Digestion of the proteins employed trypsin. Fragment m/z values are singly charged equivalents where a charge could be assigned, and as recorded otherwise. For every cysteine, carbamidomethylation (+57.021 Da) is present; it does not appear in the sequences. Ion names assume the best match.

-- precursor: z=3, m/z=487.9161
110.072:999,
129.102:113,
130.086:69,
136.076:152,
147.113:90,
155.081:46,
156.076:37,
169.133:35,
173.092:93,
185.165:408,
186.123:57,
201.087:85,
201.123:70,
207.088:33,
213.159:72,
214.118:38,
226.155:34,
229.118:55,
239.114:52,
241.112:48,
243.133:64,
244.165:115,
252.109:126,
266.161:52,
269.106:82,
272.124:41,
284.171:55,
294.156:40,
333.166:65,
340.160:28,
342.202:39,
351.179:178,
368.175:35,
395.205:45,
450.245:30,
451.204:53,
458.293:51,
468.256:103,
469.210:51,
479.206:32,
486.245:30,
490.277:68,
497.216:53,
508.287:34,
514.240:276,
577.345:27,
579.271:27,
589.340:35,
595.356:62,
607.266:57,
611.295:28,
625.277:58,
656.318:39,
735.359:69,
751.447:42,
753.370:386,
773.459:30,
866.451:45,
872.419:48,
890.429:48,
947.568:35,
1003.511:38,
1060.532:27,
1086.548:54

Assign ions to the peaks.
110.072: H immonium
129.102: y1-H2O
130.086: y1-NH3
147.113: y1
155.081: PG internal
185.165: a2
201.123: EV-CO internal
213.159: b2
229.118: EV internal
241.112: MH-CO internal
243.133: IE internal
266.161: y2-H2O
269.106: MH internal
284.171: y2
342.202: b3
368.175: VMH internal
450.245: y4-H2O
468.256: y4
497.216: EVMH internal
607.266: PGMPSH internal
656.318: y6
735.359: y7-H2O
753.370: y7
872.419: y8-H2O
890.429: y8

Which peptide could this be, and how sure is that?
VIEVMHPGMPSHK, probability 99%

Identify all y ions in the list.
y1, y2, y4, y6, y7 and y8.

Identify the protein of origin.
cystathionine gamma-lyase (LOC118272150, A0A2H1VG61, Spodoptera frugiperda), residues 281 to 293.

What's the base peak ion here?
The signal at m/z 110.072 corresponds to H immonium, namely the immonium ion of histidine.

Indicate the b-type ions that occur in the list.
b2 and b3.